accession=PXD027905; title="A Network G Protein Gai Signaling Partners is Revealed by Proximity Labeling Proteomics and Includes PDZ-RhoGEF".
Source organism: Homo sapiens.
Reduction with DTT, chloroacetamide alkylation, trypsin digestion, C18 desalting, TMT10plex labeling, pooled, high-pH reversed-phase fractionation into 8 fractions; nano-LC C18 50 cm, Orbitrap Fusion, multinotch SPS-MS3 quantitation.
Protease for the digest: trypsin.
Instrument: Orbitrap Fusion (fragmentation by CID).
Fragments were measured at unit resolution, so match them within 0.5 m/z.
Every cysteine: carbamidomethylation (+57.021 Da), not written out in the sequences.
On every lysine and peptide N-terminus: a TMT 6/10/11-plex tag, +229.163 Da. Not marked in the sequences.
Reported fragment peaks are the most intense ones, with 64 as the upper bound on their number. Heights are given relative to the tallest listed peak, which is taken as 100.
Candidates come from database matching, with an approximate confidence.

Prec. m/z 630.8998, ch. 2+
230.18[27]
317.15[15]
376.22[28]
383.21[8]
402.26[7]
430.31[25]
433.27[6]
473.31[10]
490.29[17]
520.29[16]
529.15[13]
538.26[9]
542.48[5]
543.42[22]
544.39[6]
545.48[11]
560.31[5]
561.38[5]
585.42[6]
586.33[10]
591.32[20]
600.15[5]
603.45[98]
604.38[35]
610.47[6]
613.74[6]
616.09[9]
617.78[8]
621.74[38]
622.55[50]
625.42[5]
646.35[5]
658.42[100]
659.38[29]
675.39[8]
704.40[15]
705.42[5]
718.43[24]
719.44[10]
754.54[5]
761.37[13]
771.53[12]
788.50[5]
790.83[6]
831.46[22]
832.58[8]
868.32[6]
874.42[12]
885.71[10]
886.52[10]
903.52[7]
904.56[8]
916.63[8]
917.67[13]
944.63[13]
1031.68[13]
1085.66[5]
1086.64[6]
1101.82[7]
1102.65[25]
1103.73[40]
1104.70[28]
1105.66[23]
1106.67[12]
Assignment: SLIDLNK
How sure: 0.98
Mods: only the fixed ones
Chemical formula: C51[13C]8H103N11[15N]2O16
Observed mass: 1259.785 Da
Residues whose order the peaks leave open: none
Labelled peaks: {"317.15": "b1+", "376.22": "y1+", "402.26": "a2+", "430.31": "b2+", "490.29": "y2+", "543.42": "b3+", "544.39": "b3+ 13C", "585.42": "y3-H2O+", "586.33": "y3-NH3+", "603.45": "y3+", "604.38": "y3+ 13C", "621.74": "parent-H2O++", "658.42": "b4+", "659.38": "b4+ 13C", "718.43": "y4+", "719.44": "y4+ 13C", "771.53": "b5+", "831.46": "y5+", "832.58": "y5+ 13C", "944.63": "y6+"}